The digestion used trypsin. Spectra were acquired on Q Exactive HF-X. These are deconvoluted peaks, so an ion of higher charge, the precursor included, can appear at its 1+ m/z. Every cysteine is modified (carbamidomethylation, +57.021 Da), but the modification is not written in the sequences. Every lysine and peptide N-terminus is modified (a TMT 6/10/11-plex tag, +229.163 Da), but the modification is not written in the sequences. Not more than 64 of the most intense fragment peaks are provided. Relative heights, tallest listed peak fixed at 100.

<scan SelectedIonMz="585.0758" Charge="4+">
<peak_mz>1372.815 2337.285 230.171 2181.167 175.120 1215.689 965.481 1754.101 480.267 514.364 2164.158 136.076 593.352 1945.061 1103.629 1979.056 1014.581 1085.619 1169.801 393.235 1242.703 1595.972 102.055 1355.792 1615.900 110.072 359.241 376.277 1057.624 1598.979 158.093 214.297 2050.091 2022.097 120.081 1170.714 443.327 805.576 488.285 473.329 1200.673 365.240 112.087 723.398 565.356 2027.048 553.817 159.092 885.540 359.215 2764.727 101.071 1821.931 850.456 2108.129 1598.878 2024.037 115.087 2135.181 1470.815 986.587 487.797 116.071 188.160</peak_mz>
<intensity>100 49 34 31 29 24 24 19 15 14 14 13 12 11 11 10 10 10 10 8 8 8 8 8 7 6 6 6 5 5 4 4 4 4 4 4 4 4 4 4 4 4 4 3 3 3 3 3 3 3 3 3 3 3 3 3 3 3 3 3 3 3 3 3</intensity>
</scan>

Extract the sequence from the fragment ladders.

The precursor sits at m/z 585.0758 with charge 4+, so the neutral mass is 2336.274 Da.

y fragments, read from the C-terminus, starting with one water and one proton (19.018):
y1 175.120: +156.102 = R
y3 359.241: +184.121 = a mass that would fit A + L/I
y4 488.285: +129.044 = E
y ion 1103.629: +615.344 = a gap, left open
y ion 1372.815: +269.186 = a mass that would fit L/I + R
y ion 1615.900: +243.085 = a mass that would fit D + Q, or E + N, or G + W
y ion 1945.061: +329.161 = a gap, left open
Gap from the last y ion to MH+: 392.22 = Y with the terminal +229.16

From the N-terminus, the b series, with one proton (1.007) as its origin:
b1 393.235: +392.228 = Y with the terminal +229.16
b2 480.267: +87.032 = S
b3 593.352: +113.085 = L/I
b5 850.456: +257.104 = a mass that would fit A + W, or E + Q
b6 965.481: +115.025 = D
b ion 1979.056: +1013.575 = a gap, left open
b ion 2050.091: +71.035 = A
Final b -> MH+ less water: 269.18 = a mass that would fit L/I + R

Between the cleavages of b 593.352 and y 1615.900, by the precursor mass: 129.04 = E
Between the cleavages of b 850.456 and y 1615.900, by the precursor mass: 128.07 = Q
Between the cleavages of b 2050.091 and y 175.120, by the precursor mass: 113.08 = L/I

These singly charged ions give only part of the sequence: YSLEQD[gap 269.186][gap 615.344]EALR. Each L may be isoleucine.

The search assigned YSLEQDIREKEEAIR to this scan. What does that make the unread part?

269.186: IR, 269.185 by calculation
615.344: EK(+229.16)E, 615.343 by calculation
The peptide's calculated mass is 2336.274 Da.

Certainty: 0.99
Matched peaks: Imm-Q 101.071, Imm-E 102.055, Imm-R-NH3 112.087, Imm-Y 136.076, y1-NH3 158.093, y1 175.120, tag ion 230.171, y3 359.241, a1 365.240, b1 393.235, b2 480.267, y6^2 487.797, y4 488.285, a3 565.356, b3 593.352, b5 850.456, b6 965.481, y7-H2O 1085.619, y7 1103.629, y8-NH3 1242.703, y9-NH3 1355.792, y9 1372.815, y10-NH3 1470.815, y11-NH3 1598.878, y11 1615.900, y14 1945.061, b12 1979.056, a13 2022.097, b13 2050.091, parent 2337.285